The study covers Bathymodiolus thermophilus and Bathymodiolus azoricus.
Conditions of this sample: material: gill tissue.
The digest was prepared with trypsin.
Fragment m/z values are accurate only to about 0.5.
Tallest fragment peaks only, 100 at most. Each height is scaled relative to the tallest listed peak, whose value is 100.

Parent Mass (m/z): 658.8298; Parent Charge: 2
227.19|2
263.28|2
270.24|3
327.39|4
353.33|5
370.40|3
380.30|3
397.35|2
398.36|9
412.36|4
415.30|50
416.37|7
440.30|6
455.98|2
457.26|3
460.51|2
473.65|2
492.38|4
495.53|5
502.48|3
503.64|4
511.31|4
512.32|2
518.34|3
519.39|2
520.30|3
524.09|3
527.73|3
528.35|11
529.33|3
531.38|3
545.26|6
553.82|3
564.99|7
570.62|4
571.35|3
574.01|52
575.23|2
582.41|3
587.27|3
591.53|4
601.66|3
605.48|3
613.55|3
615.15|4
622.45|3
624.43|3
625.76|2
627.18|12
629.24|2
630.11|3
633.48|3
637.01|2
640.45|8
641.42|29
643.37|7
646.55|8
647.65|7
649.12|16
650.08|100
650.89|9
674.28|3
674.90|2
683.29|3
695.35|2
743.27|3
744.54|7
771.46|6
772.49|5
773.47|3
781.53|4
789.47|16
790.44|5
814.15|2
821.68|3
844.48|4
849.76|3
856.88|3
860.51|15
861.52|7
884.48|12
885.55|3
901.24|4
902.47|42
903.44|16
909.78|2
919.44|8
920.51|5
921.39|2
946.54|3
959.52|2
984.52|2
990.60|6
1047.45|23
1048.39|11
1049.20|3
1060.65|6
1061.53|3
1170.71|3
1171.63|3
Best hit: GLVGAM(ox)EDLPNGK (99%)
PTMs: oxidation on M6
Bonds covered: 7 of 12
Ion assignments:
270.24  b3
380.30  b5-H2O
398.36  b5
415.30  y4
416.37  y4 isotope
511.31  y5-NH3
528.35  y5
529.33  y5 isotope
545.26  b6
574.01  y11++
643.37  y6
650.08  parent-H2O++
674.28  b7
771.46  b8-H2O
789.47  b8
790.44  b8 isotope
884.48  b9-H2O
885.55  b9-H2O isotope
902.47  b9
903.44  b9 isotope
919.44  y8
920.51  y8 isotope
1047.45  y10
1048.39  y10 isotope